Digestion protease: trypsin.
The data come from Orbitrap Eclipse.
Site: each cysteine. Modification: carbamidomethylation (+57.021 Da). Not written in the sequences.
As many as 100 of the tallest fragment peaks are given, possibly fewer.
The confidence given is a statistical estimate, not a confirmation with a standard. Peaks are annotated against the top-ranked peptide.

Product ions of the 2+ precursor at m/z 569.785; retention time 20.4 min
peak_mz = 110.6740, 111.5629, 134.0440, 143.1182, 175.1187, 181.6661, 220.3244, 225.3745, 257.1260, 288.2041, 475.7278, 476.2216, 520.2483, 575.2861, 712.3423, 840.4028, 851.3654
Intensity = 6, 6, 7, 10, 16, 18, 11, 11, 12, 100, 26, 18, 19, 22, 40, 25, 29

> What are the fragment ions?
175.1187: y_1 +R
288.2041: y_2 +L
575.2861: y_5 +DGD
712.3423: y_6 +H
840.4028: y_7 +Q
520.2483: y_9++ +AQ
851.3654: b_8
475.7278: y_8-H2O++
476.2216: y_8-NH3++
143.1182: a_2
257.1260: int(QQ)

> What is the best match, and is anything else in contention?
VAQQHDGDLR
P(correct): 0.99

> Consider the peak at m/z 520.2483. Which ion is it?
The identity of the m/z 520.2483 peak is y_9++: the last 9 residues (AQQHDGDLR), charge 2+.

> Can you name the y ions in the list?
y1, y2, y5, y6, y7 and y9.

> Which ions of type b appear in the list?
b8.

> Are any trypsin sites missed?
No missed sites.